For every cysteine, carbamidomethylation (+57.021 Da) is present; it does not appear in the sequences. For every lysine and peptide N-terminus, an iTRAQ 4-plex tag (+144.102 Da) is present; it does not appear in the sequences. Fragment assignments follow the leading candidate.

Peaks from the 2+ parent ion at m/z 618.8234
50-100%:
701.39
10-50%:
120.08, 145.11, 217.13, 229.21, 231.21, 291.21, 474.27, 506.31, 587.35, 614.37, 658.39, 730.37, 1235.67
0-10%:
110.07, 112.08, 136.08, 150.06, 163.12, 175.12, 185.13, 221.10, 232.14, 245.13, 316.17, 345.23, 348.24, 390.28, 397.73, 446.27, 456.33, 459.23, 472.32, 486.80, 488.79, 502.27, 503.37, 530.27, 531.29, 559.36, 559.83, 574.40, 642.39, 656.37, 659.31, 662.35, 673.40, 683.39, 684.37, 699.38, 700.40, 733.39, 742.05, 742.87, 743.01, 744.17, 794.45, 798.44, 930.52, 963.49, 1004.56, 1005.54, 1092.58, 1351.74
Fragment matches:
- y1 +M, 150.06
- y2 +A, 221.10
- b1 +S, 232.14
- b2 +L, 345.23
- b3 +E, 474.27
- b4 +L, 587.35
- b5 +N, 701.39
- b5-H2O, 683.39
- b5-NH3, 684.37
- a3, 446.27
- a4, 559.36
- a5, 673.40
- internal PF-CO, 217.13
- internal PF, 245.13
- internal PFA, 316.17
- imm(F), 120.08
- tag ion, 145.11
Putative peptide: SLELNPFAAM
Certainty: confident
Mods: only the fixed ones
Molecular formula: C53[13C]3H89N12[15N]O16S
Theoretical neutral mass: 1235.6342 Da
Cleavages seen: 7 of 9
Termini: one end was not made by the enzyme

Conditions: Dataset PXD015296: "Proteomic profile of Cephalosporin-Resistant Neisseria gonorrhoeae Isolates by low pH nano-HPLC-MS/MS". Species sampled: Neisseria gonorrhoeae. Cells grown 20 h on GC agar, lysed in urea/SDS with sonication, reduced, alkylated, acetone-precipitated, trypsin-digested, iTRAQ 4plex labelled and pooled; high-pH RP fractionation into 12 fractions; nano-LC C18 on Q Exactive. The sample: material: cells; medium: GC agar; time: 20 h growth; extract: whole-cell lysate, tryptic peptides; itraq channels: reference strain ATCC 49226 (114) and three cephalosporin-resistant clinical isolates (115, 116, 117). Protein digestion was performed with trypsin. Acquisition instrument: Q Exactive.